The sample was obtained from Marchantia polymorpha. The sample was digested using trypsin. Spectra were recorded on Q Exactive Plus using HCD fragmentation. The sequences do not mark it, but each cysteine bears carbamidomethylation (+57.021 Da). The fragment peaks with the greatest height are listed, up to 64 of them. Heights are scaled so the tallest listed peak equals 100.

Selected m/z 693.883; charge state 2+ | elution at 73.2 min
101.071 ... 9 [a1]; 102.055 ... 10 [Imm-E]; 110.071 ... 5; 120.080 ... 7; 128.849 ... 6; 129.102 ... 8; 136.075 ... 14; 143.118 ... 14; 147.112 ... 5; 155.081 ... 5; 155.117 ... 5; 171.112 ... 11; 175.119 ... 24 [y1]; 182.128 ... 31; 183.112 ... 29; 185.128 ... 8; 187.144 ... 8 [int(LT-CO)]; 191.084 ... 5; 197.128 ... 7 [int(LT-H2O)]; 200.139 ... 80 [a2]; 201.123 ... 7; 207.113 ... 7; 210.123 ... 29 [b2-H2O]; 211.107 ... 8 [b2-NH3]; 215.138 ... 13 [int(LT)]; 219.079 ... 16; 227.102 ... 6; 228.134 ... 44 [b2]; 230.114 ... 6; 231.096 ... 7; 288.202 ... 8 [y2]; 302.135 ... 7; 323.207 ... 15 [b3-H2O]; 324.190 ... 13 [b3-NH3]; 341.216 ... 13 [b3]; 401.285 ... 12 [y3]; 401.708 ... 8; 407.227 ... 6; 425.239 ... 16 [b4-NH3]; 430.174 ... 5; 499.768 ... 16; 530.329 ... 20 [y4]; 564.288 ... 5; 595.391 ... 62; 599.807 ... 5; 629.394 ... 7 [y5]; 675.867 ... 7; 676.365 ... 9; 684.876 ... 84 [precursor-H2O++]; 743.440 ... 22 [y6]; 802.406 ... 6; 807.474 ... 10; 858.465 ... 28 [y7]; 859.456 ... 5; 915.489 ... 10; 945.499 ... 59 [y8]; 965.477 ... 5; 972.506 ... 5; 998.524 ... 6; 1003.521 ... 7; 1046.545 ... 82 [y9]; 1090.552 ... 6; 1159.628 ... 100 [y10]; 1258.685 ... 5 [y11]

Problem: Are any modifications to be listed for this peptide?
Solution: No, none.

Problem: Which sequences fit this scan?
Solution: QVLTSDNVELLR
ID confidence: 99%

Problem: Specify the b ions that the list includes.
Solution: b2 and b3.